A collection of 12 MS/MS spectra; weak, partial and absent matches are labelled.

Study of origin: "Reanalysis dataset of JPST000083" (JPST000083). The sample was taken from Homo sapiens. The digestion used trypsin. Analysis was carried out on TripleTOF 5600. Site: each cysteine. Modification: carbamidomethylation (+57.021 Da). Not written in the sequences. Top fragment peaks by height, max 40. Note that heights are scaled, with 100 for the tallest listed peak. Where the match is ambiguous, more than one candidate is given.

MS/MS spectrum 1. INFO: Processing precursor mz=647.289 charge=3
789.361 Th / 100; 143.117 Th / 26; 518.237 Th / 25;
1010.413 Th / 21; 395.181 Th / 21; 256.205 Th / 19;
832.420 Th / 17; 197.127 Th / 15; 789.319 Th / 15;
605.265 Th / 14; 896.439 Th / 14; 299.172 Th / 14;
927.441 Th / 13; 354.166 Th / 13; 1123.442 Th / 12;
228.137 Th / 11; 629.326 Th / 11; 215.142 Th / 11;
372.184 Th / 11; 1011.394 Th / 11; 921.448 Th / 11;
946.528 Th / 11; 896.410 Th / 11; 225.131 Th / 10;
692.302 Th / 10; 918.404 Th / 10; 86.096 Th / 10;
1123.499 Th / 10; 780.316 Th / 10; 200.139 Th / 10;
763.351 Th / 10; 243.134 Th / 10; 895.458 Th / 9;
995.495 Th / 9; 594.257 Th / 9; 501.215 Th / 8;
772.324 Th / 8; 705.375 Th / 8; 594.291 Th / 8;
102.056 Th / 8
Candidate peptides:
* EIEIDYTGTEPSSPCNK (very high, 99%)
Molecular formula: C81H126N20O33S; Bonds covered: 8 of 16; Observed mass: 1938.845 Da; Residues the ladder does not order: E1-I2, I4-Y6, T7-T9, P14-K17
Peak annotations: 86.096 (immonium L/I), 102.056 (a1+), 215.142 (a2+), 243.134 (b2+), 354.166 (b3-H2O+), 372.184 (b3+), 395.181 (y7++), 501.215 (y4-NH3+), 518.237 (y4+), 605.265 (y5+), 692.302 (y6+), 763.351 (b6+), 772.324 (y7-NH3+), 789.361 (y7+), 918.404 (y8+)

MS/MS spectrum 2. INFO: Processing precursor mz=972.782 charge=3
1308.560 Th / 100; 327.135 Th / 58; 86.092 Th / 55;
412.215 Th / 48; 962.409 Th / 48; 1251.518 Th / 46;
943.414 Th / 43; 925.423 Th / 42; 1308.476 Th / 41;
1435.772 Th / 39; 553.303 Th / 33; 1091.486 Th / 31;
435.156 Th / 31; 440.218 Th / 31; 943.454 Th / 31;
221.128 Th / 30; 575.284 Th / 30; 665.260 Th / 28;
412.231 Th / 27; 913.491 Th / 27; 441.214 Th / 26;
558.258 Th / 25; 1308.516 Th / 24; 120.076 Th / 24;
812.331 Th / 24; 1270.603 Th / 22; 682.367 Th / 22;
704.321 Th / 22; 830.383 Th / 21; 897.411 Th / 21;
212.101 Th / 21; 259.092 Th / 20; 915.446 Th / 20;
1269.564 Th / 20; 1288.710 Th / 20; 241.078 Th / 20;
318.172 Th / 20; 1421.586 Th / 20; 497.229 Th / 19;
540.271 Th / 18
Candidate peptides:
* TFFGDDFIPNDILIGCEEEEQENGK (high, 90%)
Molecular formula: C127H186N30O47S; Bonds covered: 8 of 24; Observed mass: 2915.324 Da; Residues the ladder does not order: T1-I8, P9-D11, G15-E17, Q21-E22, N23-K25
Peak annotations: 221.128 (a2+), 318.172 (y3+), 440.218 (internal IPND), 553.303 (internal PNDIL), 558.258 (y5-NH3+), 575.284 (y5+), 665.260 (b6-H2O+), 704.321 (y6+), 812.331 (b7-H2O+), 925.423 (b8-H2O+), 943.414 (b8+), 962.409 (y8+), 1251.518 (b11-H2O+), 1269.564 (b11+), 1308.516 (y11+), 1421.586 (y12+)

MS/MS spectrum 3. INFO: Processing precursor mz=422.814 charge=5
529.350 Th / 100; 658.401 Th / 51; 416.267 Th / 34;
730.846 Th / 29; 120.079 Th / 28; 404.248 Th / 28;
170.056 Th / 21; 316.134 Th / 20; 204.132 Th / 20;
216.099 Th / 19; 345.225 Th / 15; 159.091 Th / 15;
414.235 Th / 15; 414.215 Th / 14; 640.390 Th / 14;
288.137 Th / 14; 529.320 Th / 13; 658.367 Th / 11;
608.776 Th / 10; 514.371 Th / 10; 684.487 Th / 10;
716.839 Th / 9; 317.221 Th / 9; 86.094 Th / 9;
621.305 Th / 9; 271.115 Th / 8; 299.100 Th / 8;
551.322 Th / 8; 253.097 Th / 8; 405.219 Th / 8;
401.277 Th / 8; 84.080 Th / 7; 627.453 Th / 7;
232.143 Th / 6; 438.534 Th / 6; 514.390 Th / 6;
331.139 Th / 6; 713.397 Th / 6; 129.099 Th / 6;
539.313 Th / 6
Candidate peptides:
* KFDSSHDRNEPFVFSLGK (high, 90%)
Molecular formula: C95H140N26O29; Bonds covered: 7 of 17; Observed mass: 2109.034 Da; Residues the ladder does not order: K1-E10, G17-K18
Peak annotations: 84.080 (immonium K-NH3), 86.094 (immonium L/I), 120.079 (immonium F), 204.132 (y2+), 317.221 (y3+), 404.248 (y4+), 405.219 (internal FSLG), 438.534 (b11+++), 551.322 (y5+), 608.776 (b10++), 730.846 (b12++)

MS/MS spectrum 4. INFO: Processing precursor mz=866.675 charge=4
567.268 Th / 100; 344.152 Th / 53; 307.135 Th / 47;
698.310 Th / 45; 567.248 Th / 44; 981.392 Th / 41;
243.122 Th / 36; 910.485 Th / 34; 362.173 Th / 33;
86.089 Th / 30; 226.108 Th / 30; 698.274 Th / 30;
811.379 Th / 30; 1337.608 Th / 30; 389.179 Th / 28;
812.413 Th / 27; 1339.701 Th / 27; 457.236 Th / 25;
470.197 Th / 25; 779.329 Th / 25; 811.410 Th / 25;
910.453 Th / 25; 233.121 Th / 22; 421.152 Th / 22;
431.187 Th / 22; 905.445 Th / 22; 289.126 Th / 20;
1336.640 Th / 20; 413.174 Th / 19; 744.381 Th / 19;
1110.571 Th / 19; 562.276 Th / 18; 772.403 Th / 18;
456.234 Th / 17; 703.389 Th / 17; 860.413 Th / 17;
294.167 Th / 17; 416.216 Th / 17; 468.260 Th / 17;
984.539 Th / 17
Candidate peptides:
* LELPQYTSSDSDVESPYTLIDSLVLMPYCK (low, 60%)
Observed mass: 3462.671 Da
Peak annotations: 362.173 (internal PYT), 421.152 (internal PYC), 567.268 (y4+), 698.310 (y5+), 744.381 (b6+), 811.379 (y6+), 910.453 (y7+), 1110.571 (y9+)

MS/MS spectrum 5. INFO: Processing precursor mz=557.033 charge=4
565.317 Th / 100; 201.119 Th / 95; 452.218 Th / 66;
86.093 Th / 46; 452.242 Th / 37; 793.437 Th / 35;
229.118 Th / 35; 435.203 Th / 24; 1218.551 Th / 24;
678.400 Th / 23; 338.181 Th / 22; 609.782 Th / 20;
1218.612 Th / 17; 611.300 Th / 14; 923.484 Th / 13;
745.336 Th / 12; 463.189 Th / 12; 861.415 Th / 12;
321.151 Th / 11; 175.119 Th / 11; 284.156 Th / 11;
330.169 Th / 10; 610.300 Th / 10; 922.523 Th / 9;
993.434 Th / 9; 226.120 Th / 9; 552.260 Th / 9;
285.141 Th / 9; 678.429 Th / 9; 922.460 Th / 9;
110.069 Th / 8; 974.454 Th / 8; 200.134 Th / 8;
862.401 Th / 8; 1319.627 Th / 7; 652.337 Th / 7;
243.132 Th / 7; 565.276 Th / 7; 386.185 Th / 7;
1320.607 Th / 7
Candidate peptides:
* DITPQTFHSYLEDIINYR (high, 90%)
Molecular formula: C101H149N25O32; Bonds covered: 8 of 17; Observed mass: 2224.103 Da; Residues the ladder does not order: D1-I2, P4-L11, E12-D13
Peak annotations: 110.069 (immonium H), 175.119 (y1+), 226.120 (internal PQ), 229.118 (b2+), 243.132 (internal LE), 321.151 (y2-NH3+), 330.169 (b3+), 338.181 (y2+), 435.203 (y3-NH3+), 452.218 (y3+), 565.317 (y4+), 678.400 (y5+), 922.460 (y7+)

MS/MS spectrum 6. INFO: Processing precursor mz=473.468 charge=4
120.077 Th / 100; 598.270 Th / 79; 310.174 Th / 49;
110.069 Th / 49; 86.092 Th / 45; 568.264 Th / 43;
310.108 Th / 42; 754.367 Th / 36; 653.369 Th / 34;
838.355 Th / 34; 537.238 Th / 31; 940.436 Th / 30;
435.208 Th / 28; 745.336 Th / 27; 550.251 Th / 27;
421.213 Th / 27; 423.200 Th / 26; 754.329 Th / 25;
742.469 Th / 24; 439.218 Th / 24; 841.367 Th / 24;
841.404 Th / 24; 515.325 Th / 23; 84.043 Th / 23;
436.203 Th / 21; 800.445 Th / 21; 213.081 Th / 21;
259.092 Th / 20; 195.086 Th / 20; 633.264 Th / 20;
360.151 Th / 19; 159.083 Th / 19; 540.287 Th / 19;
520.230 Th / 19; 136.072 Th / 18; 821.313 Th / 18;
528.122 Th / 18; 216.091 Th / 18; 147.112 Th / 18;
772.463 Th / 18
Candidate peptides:
* GHDLNEDGLVSWEEYK (very high, 99%)
Molecular formula: C83H119N21O30; Bonds covered: 11 of 15; Observed mass: 1889.843 Da; Residues the ladder does not order: G1-H2, E6-L9
Peak annotations: 84.043 (immonium E-H2O), 110.069 (immonium H), 147.112 (y1+), 195.086 (b2+), 310.108 (b3+), 310.174 (y2+), 423.200 (b4+), 439.218 (y3+), 537.238 (b5+), 550.251 (y4-H2O+), 568.264 (y4+), 754.329 (y5+), 841.367 (y6+), 940.436 (y7+)

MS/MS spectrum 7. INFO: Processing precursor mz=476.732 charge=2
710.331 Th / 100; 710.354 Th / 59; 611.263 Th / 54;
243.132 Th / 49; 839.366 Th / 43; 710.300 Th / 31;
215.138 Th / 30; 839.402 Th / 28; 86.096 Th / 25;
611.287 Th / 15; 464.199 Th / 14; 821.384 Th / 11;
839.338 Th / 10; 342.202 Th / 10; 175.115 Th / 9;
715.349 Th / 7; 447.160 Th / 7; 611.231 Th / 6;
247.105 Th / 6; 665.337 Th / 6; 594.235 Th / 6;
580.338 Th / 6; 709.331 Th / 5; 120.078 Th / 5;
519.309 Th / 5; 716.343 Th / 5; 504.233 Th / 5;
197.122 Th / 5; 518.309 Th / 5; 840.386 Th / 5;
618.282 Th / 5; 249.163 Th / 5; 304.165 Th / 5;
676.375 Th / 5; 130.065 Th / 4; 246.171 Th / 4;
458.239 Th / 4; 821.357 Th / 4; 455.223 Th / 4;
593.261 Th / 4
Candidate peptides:
* IEVFCER (very high, 99%)
Molecular formula: C41H65N11O13S; Bonds covered: 6 of 6; Observed mass: 951.449 Da; Residues the ladder does not order: none
Peak annotations: 86.096 (immonium L/I), 175.115 (y1+), 215.138 (a2+), 243.132 (b2+), 304.165 (y2+), 342.202 (b3+), 447.160 (y3-NH3+), 464.199 (y3+), 593.261 (y4-H2O+), 594.235 (y4-NH3+), 611.263 (y4+), 710.331 (y5+), 821.357 (y6-H2O+), 839.366 (y6+)

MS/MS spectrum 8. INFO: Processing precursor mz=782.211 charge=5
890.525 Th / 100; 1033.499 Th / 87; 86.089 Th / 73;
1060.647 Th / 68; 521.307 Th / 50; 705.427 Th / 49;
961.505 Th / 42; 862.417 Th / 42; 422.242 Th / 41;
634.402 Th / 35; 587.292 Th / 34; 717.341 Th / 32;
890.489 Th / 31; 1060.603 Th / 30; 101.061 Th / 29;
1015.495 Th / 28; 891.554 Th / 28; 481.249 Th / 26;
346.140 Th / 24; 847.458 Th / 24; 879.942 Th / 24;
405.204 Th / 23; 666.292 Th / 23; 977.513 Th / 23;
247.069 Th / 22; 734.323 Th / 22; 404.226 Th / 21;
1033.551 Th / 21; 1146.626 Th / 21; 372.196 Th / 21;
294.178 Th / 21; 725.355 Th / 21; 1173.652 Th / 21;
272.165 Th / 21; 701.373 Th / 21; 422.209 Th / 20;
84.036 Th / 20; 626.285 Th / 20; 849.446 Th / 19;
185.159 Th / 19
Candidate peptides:
* MDVLQFLEGIPVDENAVHVLVDNNGQGLGQALVQFK (high, 90%)
Molecular formula: C174H276N46O54S; Bonds covered: 10 of 35; Observed mass: 3906.019 Da; Residues the ladder does not order: M1-V3, L4-Q5, F6-G9, I10-Q26, G27-L28, G29-Q30, F35-K36
Peak annotations: 294.178 (y2+), 346.140 (b3+), 404.226 (y3-H2O+), 422.242 (y3+), 521.307 (y4+), 587.292 (b5+), 634.402 (y5+), 705.427 (y6+), 717.341 (b6-NH3+), 890.525 (y8+), 1015.495 (b9-H2O+), 1033.499 (b9+), 1060.603 (y10+)

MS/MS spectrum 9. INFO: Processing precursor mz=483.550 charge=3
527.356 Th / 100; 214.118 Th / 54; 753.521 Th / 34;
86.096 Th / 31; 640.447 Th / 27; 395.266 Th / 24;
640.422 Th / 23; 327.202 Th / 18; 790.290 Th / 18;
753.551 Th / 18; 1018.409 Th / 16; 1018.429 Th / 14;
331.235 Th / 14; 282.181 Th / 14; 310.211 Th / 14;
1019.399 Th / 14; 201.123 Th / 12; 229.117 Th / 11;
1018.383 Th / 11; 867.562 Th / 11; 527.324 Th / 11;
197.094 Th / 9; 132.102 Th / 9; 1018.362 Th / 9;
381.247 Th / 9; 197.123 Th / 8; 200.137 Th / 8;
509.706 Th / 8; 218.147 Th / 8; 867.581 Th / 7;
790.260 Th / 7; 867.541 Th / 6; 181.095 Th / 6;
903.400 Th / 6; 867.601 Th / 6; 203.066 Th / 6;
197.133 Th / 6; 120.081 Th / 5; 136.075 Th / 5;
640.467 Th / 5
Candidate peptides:
* SDNKDDDIDIDAI (high, 90%)
Molecular formula: C58H93N15O28; Bonds covered: 4 of 12; Observed mass: 1447.628 Da; Residues the ladder does not order: S1-D2, N3-D7, I8-D9, I10-A12
Peak annotations: 86.096 (immonium L/I), 132.102 (y1+), 203.066 (b2+), 509.706 (b9++), 790.290 (b7+), 1018.383 (b9+)

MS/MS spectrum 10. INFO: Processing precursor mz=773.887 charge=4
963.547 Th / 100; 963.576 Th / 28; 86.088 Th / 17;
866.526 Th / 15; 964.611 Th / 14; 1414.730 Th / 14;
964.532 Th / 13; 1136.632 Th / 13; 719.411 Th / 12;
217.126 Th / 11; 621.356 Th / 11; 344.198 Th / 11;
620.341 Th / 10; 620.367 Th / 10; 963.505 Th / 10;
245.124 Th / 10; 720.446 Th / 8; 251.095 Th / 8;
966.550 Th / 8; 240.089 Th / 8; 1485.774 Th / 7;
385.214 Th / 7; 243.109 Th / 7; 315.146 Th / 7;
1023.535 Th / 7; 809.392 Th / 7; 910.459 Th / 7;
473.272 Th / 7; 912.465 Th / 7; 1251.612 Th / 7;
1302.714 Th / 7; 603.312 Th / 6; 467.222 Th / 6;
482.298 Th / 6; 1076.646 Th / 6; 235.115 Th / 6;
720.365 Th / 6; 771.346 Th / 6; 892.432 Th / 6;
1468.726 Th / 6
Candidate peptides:
* GGLDDTLHTIIDYACEQNIPFVFALNR (low, 60%)
Observed mass: 3091.519 Da
Peak annotations: 344.198 (internal PFV), 385.214 (y3-NH3+), 467.222 (internal DTLH), 620.341 (y5+), 719.411 (y6+), 809.392 (b8+), 892.432 (b9-H2O+), 912.465 (y15-H2O++), 963.547 (y8+), 1076.646 (y9+), 1251.612 (b12+)

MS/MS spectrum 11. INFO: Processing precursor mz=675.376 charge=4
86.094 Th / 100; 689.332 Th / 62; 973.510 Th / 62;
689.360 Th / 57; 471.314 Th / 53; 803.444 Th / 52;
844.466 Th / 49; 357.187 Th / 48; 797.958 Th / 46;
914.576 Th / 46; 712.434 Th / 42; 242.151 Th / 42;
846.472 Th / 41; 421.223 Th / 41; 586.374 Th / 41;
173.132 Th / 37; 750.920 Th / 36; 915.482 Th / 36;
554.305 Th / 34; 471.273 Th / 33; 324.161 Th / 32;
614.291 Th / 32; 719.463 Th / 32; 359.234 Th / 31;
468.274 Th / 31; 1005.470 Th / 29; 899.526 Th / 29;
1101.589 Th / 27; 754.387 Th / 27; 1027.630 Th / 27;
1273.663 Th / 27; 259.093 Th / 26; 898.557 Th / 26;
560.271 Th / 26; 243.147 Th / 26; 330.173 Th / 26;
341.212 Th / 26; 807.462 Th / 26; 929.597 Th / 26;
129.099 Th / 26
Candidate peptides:
* TVEELLETGLIQVATKEEELNAIR (high, 90%)
Molecular formula: C117H200N30O42; Bonds covered: 10 of 23; Observed mass: 2697.475 Da; Residues the ladder does not order: T1-E3, E4-T8, G9-L10, Q12-V13, A14-T15, L20-N21, A22-R24
Peak annotations: 86.094 (immonium L/I), 173.132 (a2+), 330.173 (b3+), 359.234 (y3+), 586.374 (y5+), 750.920 (y13++), 807.462 (y14++), 844.466 (y7+), 915.482 (b8+), 973.510 (y8+), 1101.589 (y9+), 1273.663 (y11+)

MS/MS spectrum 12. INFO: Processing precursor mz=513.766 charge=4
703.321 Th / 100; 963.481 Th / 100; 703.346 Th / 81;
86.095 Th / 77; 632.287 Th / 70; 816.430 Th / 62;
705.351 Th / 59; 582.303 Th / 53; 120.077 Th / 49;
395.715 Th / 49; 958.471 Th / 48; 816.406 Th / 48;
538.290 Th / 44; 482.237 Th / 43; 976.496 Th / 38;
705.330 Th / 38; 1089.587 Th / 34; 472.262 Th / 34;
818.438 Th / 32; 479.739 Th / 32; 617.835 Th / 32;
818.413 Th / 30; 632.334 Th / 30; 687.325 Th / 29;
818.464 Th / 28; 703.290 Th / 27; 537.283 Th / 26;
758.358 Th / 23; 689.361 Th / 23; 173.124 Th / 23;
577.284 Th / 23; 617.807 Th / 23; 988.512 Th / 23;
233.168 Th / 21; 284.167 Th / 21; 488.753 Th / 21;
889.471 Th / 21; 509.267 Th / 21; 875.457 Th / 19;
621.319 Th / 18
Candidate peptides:
* TGFRDQLASIFLACTSHK (very high, 99%)
Molecular formula: C90H142N26O27S; Bonds covered: 11 of 17; Observed mass: 2051.035 Da; Residues the ladder does not order: T1-D5, T15-S16, H17-K18
Peak annotations: 86.095 (immonium L/I), 284.167 (y2+), 472.262 (y4+), 479.739 (b9-H2O++), 482.237 (y8++), 488.753 (b9++), 509.267 (prec-H2O++++), 577.284 (b5+), 582.303 (y10++), 617.807 (y11++), 632.287 (y5+), 687.325 (b6-H2O+), 703.321 (y6+), 705.330 (b6+), 816.406 (y7+), 818.413 (b7+), 889.471 (b8+), 958.471 (b9-H2O+), 963.481 (y8+), 976.496 (b9+), 1089.587 (b10+)